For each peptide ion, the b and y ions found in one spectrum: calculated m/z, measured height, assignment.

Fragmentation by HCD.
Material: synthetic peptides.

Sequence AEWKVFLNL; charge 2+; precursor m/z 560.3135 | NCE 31
1. 132.102; 440 y1
2. 201.087; 999 b2
3. 246.145; 609 y2
4. 359.229; 90 y3
5. 387.166; 110 b3
6. 460.274; 60 y7(2+)
7. 506.297; 60 y4
8. 515.261; 70 b4
9. 614.330; 390 b5
10. 733.461; 270 y6
11. 761.398; 460 b6
12. 874.482; 480 b7
13. 919.540; 629 y7
14. 988.525; 110 b8

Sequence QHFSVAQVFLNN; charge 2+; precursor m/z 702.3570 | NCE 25
1. 133.061; 280 y1
2. 247.104; 999 y2
3. 266.125; 40 b2
4. 360.188; 340 y3
5. 399.698; 110 b7(2+)
6. 413.193; 50 b3
7. 449.233; 569 b8(2+)
8. 507.256; 320 y4
9. 522.767; 519 b9(2+)
10. 579.309; 220 b10(2+)
11. 599.294; 130 b5
12. 606.325; 130 y5
13. 636.330; 90 b11(2+)
14. 670.331; 160 b6
15. 798.389; 390 b7
16. 897.458; 949 b8
17. 1044.526; 729 b9
18. 1157.610; 509 b10

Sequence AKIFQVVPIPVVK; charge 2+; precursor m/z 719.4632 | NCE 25
1. 147.113; 230 y1
2. 200.139; 639 b2
3. 246.181; 250 y2
4. 313.223; 440 b3
5. 442.302; 669 y4
6. 460.292; 230 b4
7. 547.342; 120 b10(2+)
8. 588.350; 240 b5
9. 596.876; 110 b11(2+)
10. 646.410; 40 b12(2+)
11. 652.439; 999 y6
12. 683.945; 150 y12(2+)
13. 687.419; 529 b6
14. 751.508; 919 y7
15. 786.487; 539 b7
16. 850.576; 649 y8
17. 978.635; 559 y9
18. 996.624; 579 b9
19. 1125.703; 999 y10
20. 1192.745; 280 b11
21. 1238.787; 470 y11
22. 1291.814; 170 b12

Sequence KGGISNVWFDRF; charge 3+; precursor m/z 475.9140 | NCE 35
1. 166.086; 80 y1
2. 186.124; 20 b2
3. 292.645; 20 y4(2+)
4. 322.187; 240 y2
5. 356.229; 120 b4
6. 385.685; 10 y5(2+)
7. 437.214; 400 y3
8. 443.261; 70 b5
9. 495.264; 20 b9(2+)
10. 557.304; 400 b6
11. 584.283; 999 y4
12. 656.373; 310 b7
13. 770.362; 579 y5
14. 842.452; 20 b8
15. 869.430; 20 y6